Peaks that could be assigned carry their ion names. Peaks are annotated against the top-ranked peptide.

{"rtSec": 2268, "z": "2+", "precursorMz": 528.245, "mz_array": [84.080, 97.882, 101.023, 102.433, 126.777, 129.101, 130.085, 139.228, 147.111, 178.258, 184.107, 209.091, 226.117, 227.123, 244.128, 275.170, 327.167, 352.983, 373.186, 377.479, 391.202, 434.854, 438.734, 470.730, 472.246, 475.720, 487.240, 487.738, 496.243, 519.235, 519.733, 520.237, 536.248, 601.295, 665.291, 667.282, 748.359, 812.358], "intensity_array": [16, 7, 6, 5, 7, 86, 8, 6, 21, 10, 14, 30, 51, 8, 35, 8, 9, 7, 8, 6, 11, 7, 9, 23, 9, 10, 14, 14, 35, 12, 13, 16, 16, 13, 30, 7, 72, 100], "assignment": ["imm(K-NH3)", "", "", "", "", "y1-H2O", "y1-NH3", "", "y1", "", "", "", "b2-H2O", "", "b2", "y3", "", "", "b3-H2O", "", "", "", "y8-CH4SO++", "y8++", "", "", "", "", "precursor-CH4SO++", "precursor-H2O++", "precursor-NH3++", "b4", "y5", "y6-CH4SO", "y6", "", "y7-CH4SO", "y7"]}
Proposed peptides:
1. DKFENM(+15.99)GAK: almost certain, 99%
Bonds covered: 6 of 8 | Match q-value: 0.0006

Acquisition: Conditions of this sample: organism: Saccharomyces cerevisiae. Proteins were digested with trypsin. Method used for fragmentation: HCD.